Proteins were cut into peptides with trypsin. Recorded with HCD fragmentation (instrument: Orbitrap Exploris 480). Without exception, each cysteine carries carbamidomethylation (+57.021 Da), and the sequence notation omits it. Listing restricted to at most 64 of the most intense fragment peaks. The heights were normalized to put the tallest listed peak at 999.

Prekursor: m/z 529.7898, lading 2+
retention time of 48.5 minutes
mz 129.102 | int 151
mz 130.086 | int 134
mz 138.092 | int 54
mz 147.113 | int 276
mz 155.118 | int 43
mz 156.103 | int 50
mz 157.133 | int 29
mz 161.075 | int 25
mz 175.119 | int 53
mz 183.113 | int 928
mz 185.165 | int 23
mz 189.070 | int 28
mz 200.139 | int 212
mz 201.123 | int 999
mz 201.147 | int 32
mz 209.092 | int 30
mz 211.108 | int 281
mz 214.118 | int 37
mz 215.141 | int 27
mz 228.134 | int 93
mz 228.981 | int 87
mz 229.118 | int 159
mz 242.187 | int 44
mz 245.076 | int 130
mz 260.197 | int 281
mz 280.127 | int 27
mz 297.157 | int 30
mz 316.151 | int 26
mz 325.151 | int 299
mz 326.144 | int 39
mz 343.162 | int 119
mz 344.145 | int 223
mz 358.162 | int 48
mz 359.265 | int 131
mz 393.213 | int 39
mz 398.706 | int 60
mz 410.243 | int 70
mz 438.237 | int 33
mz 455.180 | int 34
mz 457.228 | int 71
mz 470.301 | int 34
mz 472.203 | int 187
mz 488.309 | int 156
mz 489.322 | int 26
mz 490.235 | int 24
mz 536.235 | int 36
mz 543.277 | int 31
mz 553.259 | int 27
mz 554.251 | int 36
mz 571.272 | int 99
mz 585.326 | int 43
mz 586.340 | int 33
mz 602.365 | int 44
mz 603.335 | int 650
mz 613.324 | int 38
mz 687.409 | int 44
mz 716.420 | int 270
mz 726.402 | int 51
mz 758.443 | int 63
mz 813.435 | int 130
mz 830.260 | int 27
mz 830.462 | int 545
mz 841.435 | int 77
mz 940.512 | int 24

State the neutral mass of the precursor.
1057.565 Da; that is (m/z − 1.00728) times 2.

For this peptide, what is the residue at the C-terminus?
Lysine, written K.

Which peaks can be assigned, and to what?
147.113 -> y(1), 260.197 -> y(2), 359.265 -> y(3), 488.309 -> y(4), 603.335 -> y(5), 716.420 -> y(6), 830.462 -> y(7), 229.118 -> b(2), 343.162 -> b(3), 571.272 -> b(5), 129.102 -> y(1)-H2O, 130.086 -> y(1)-NH3, 242.187 -> y(2)-H2O, 470.301 -> y(4)-H2O, 585.326 -> y(5)-H2O, 813.435 -> y(7)-NH3, 211.108 -> b(2)-H2O, 325.151 -> b(3)-H2O, 438.237 -> b(4)-H2O, 553.259 -> b(5)-H2O, 554.251 -> b(5)-NH3, 201.123 -> a(2), 543.277 -> a(5), 200.139 -> NI-CO internal, 214.118 -> VN internal, 228.134 -> NI internal, 245.076 -> DE internal, 344.145 -> DEV internal, 358.162 -> IDE internal, 457.228 -> IDEV internal, 472.203 -> NIDE internal

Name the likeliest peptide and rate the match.
1. EVNIDEVLK: 99%

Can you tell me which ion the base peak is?
The ion a(2) accounts for m/z 201.123: the first 2 residues (EV), charge 1+, minus CO.

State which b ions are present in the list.
b2, b3 and b5.

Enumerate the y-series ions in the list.
y1, y2, y3, y4, y5, y6 and y7.